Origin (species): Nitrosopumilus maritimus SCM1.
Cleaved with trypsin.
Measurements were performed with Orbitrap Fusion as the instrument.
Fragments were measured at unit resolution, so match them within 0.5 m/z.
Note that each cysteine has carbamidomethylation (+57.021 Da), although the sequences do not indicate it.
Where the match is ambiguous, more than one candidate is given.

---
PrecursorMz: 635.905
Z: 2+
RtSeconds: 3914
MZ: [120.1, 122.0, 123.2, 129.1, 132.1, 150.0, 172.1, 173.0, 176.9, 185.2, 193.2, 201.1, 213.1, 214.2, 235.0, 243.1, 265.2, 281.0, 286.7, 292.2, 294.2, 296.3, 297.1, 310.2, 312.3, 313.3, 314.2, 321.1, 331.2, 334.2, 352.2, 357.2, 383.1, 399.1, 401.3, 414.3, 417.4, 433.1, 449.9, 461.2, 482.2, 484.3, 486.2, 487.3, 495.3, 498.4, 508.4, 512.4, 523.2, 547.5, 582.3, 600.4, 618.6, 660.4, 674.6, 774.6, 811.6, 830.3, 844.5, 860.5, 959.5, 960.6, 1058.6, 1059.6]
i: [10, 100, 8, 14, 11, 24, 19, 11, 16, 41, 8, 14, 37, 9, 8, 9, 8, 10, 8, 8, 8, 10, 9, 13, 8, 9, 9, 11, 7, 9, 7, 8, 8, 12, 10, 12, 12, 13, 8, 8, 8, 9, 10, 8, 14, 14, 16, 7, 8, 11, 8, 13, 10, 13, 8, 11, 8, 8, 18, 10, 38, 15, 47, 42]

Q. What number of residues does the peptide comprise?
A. Its length is 12 residues.

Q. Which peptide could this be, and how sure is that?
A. IVVDAILSIVTK
Confidence: 99%
Not ruled out: n/a

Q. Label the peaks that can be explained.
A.
mz,ion
129.1,y1-H2O
185.2,a2
213.1,b2
294.2,b3-H2O
312.3,b3
331.2,y6++
498.4,b5
547.5,y5
660.4,y6
811.6,b8
844.5,y8
959.5,y9
960.6,y9 isotope
1058.6,y10

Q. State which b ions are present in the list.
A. b2, b3, b5 and b8.